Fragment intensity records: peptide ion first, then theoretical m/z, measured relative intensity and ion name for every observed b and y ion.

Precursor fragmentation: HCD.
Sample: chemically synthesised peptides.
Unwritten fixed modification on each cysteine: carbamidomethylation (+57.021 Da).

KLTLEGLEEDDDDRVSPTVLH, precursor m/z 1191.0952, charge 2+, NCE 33
156.077 100 = y1; 242.186 14 = b2; 269.161 33 = y2; 343.234 12 = b3; 368.229 6 = y3
456.318 6 = b4; 469.277 2 = y4; 566.330 9 = y5; 585.361 5 = b5; 642.382 5 = b6
653.362 4 = y6; 755.466 7 = b7; 884.509 3 = b8; 908.531 13 = y8; 1007.484 2 = b18 2+
1023.558 13 = y9; 1057.018 3 = b19 2+; 1138.585 7 = y10

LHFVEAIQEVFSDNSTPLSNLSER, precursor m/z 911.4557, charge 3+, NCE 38
175.119 23 = y1; 251.150 38 = b2; 304.162 4 = y2; 349.187 2 = b6 2+; 391.194 14 = y3
398.219 38 = b3; 405.729 5 = b7 2+; 458.248 10 = y8 2+; 469.758 4 = b8 2+; 497.287 13 = b4
504.278 7 = y4; 534.280 9 = b9 2+; 618.321 10 = y5; 626.330 18 = b5; 697.367 61 = b6
705.353 33 = y6; 810.451 33 = b7; 818.437 13 = y7; 915.489 100 = y8; 938.509 15 = b8
1016.537 15 = y9; 1067.552 26 = b9; 1103.569 13 = y10; 1166.620 9 = b10; 1217.612 11 = y11
1332.639 7 = y12; 1419.671 9 = y13; 1566.740 6 = y14

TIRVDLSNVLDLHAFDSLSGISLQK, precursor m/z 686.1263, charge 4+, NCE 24
147.113 9 = y1; 215.139 6 = b2; 275.171 5 = y2; 294.689 5 = y5 2+; 323.200 4 = y6 2+
366.716 24 = y7 2+; 423.258 4 = y8 2+; 450.251 10 = b8 2+; 475.287 36 = y4; 499.785 20 = b9 2+
556.327 6 = b10 2+; 585.336 5 = b5; 588.372 13 = y5; 632.999 7 = b17 3+; 633.340 8 = y12 2+
645.393 52 = y6; 653.018 5 = y18 3+; 698.420 8 = b6; 699.704 15 = b19 3+; 732.425 100 = y7
774.431 11 = b14 2+; 785.452 12 = b7; 815.925 16 = y15 2+; 872.467 47 = y16 2+; 899.495 27 = b8
905.478 21 = b16 2+; 922.002 13 = y17 2+; 948.994 71 = b17 2+; 979.023 10 = y18 2+; 998.563 13 = b9
1005.536 24 = b18 2+; 1077.563 12 = b20 2+

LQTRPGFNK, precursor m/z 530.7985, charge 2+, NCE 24
147.113 21 = y1; 242.150 55 = b2; 261.156 19 = y2; 343.198 5 = b3; 408.224 4 = y3
410.227 8 = y7 2+; 457.746 11 = b8 2+; 465.246 7 = y4; 474.257 42 = y8 2+; 499.299 40 = b4
562.298 36 = y5; 718.399 7 = y6; 800.441 31 = b7; 819.447 100 = y7; 914.484 40 = b8
947.506 8 = y8

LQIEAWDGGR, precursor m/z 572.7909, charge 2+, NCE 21
175.119 1 = y1; 232.140 1 = y2; 242.150 89 = b2; 289.162 5 = y3; 355.234 20 = b3
404.189 21 = y4; 452.220 6 = y8 2+; 484.277 10 = b4; 516.249 11 = y9 2+; 555.314 10 = b5
590.268 26 = y5; 661.305 23 = y6; 741.393 6 = b6; 790.348 44 = y7; 856.420 1 = b7
903.432 100 = y8; 1031.490 2 = y9

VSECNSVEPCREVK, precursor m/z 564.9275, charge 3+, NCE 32
147.113 10 = y1; 187.108 14 = b2; 246.181 9 = y2; 394.708 8 = y6 2+; 459.229 2 = y7 2+
508.763 5 = y8 2+; 552.279 9 = y9 2+; 590.224 3 = b5; 609.301 13 = y10 2+; 677.256 1 = b6
689.316 37 = y11 2+; 753.837 41 = y12 2+; 788.408 41 = y6; 797.353 100 = y13 2+; 917.451 19 = y7
1016.519 8 = y8; 1103.551 6 = y9; 1217.594 4 = y10; 1447.594 3 = b12